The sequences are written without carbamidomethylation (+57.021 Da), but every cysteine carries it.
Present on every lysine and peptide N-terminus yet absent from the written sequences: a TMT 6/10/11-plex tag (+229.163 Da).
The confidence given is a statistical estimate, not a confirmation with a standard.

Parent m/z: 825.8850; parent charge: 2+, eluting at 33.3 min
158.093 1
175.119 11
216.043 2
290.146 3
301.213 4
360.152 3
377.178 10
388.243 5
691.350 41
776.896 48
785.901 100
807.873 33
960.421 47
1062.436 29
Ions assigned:
- 175.119: y1+
- 290.146: y2+
- 377.178: y3+
- 960.421: y7+
- 388.243: b2+
- 691.350: b5+
- 1062.436: b7+
- 158.093: y1-NH3+
- 360.152: y3-NH3+
- 776.896: precursor-H3PO4++
- 216.043: imm(Y(ph))
What it could be:
#1 ASTSDY[Phospho]QVISDR - 99%
Mods: phosphorylation on Y6
Error: +3.2 ppm
Bonds covered: 6 of 11
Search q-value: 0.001
Protein: Nucleoporin NUP35 (NUP35, Q8NFH5)
Protein positions: 295-306
Protein's organism: Homo sapiens

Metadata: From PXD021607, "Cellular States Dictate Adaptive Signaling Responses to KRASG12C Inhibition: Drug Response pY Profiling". Organism: Homo sapiens. Conditions of this sample: material: KRAS G12C lung cancer cell lines; genotype: KRAS G12C; extract: phosphotyrosine peptide enrichment (anti-pY-1000 and IMAC). Digest: trypsin. Spectra from Q Exactive.